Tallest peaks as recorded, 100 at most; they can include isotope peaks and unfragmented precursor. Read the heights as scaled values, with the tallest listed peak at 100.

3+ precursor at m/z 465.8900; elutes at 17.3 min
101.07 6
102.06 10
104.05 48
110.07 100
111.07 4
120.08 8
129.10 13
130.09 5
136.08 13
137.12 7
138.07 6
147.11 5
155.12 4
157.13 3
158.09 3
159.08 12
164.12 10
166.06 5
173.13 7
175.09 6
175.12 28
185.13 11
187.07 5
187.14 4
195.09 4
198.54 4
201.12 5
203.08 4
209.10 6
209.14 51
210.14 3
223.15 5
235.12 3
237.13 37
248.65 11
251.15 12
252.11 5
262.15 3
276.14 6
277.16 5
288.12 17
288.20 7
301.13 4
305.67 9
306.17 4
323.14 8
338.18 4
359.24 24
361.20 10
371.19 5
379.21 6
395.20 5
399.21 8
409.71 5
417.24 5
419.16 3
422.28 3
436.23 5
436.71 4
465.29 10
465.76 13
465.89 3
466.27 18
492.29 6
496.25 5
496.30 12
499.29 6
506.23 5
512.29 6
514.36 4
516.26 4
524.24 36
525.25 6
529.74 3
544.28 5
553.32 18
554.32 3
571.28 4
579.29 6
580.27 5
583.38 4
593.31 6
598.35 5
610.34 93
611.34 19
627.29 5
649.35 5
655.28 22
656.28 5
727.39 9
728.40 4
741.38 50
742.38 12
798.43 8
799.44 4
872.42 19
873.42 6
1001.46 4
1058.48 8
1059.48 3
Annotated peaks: 175.12 = y1, 288.20 = y2, 359.24 = y3, 496.30 = y4, 248.65 = y4²⁺, 553.32 = y5, 277.16 = y5²⁺, 610.34 = y6, 305.67 = y6²⁺, 741.38 = y7, 371.19 = y7²⁺, 872.42 = y8, 436.71 = y8²⁺, 1001.46 = y9, 1058.48 = y10, 529.74 = y10²⁺, 580.27 = y11²⁺, 237.13 = b2, 338.18 = b3, 395.20 = b4, 524.24 = b5, 655.28 = b6, 158.09 = y1-NH3, 593.31 = y6-NH3, 506.23 = b5-H2O, 209.14 = a2, 496.25 = a5, 627.29 = a6, 465.89 = parent³⁺, 157.13 = int AI-CO, 159.08 = int TG, 173.13 = int VT-CO, 185.13 = int AI, 187.07 = int GE, 195.09 = int GH, 201.12 = int VT, 209.10 = int HA, 252.11 = int GGH, 288.12 = int TGE, 323.14 = int GGHA, 419.16 = int TGEM, 102.06 = E immonium, 104.05 = M immonium, 110.07 = H immonium, 111.07 = H immonium 13C, 210.14 = a2 13C, 306.17 = y6²⁺ 13C, 525.25 = b5 13C, 554.32 = y5 13C, 611.34 = y6 13C, 656.28 = b6 13C, 742.38 = y7 13C, 873.42 = y8 13C, 1059.48 = y10 13C
Top hit: HVTGEMMGGHAIR
Certainty: very strong, 99%
PTMs: none | Mass error: -4.7 ppm | Bond coverage: 11 of 12 | Measured neutral mass: 1394.648 Da | Residues whose order the peaks leave open: H1-V2
Apparently also in the isolation window: HLQLNETSTANHIHSR (4+, m/z 465.24): 251.15 = b2, 262.15 = y2, 379.21 = b3, 399.21 = y3, 492.29 = b4, 512.29 = y4, 649.35 = y5

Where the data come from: Origin (species): Homo sapiens. The sample: strain: HEK293; material: cells; extract: total proteome; method: SILAC labelling; fraction: 14. How were the ions fragmented? By HCD.